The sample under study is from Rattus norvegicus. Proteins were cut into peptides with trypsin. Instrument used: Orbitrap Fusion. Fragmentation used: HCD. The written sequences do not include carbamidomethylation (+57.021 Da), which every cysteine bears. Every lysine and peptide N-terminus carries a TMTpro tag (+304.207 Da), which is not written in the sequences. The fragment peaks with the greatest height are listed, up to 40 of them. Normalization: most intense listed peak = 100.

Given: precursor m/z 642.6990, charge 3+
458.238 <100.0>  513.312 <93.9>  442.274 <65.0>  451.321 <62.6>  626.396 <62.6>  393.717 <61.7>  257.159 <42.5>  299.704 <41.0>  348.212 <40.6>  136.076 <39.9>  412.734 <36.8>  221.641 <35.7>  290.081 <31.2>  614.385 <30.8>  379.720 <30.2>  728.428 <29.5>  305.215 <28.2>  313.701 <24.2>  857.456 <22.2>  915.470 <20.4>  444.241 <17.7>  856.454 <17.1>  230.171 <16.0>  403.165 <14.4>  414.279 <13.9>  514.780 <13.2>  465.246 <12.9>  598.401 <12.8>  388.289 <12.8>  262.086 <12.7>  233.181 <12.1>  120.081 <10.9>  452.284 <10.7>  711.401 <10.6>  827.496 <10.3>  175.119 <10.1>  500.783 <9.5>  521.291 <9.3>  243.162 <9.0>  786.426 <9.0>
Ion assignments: {"451.321": "y1 +K", "614.385": "y2 +Y", "728.428": "y3 +N", "827.496": "y4 +V", "442.274": "b1 +H", "221.641": "b1(2+)", "513.312": "b2 +A", "257.159": "b2(2+)", "626.396": "b3 +I", "313.701": "b3(2+)", "786.426": "b4 +C", "393.717": "b4(2+)", "915.470": "b5 +E", "458.238": "b5(2+)", "514.780": "b6(2+) +I", "711.401": "y3-17", "414.279": "a1", "598.401": "a3", "262.086": "internal-CE-28", "290.081": "internal-CE", "403.165": "internal-ICE", "136.076": "immonium Y", "305.215": "intact tag"}
Rank 1: HAICEIAVNYK, firm, 99%
Theoretical neutral mass: 1925.0690 Da; Precursor error: +3.2 ppm; Matched intensity: 72%; Backbone bonds with an ion: 10 of 10; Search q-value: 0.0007; Precursor neutral mass: 1925.075 Da; Order not fixed by the main ion series: none